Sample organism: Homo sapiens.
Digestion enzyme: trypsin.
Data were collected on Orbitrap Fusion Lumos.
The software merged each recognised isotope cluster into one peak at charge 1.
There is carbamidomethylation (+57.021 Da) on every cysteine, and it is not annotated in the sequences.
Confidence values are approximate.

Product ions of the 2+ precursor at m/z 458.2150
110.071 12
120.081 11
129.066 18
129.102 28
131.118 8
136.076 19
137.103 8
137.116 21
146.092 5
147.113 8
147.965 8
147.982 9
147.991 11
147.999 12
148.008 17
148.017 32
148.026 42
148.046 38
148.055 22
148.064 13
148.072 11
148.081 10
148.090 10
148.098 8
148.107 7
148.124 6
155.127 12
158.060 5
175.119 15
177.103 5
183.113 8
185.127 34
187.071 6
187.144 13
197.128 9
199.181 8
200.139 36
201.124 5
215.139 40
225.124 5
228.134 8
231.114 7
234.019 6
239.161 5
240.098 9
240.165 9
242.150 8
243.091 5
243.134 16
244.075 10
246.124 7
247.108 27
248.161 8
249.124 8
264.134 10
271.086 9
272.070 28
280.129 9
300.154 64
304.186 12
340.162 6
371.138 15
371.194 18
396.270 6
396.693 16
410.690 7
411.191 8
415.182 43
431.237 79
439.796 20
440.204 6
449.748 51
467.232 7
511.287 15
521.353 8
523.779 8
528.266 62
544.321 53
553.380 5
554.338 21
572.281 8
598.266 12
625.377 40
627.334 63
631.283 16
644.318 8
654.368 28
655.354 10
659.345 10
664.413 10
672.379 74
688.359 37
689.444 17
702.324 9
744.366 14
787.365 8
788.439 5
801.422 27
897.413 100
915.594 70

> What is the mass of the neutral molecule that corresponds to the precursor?
By the relation M = (m/z − 1.00728) × 2, M is 914.415 Da.

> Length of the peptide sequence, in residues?
It has 7 residues.

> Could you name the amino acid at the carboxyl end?
Arginine [R].

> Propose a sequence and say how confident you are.
QCVIDDR[Label:13C(6)15N(4)] (99%)

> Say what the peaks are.
y1+ at 185.13, b2-H2O+ at 271.09, b2-NH3+ at 272.07, y2+ at 300.15, b3-NH3+ at 371.14, y3+ at 415.18, y4+ at 528.27, b5-H2O+ at 598.27, y5+ at 627.33, y6+ at 787.37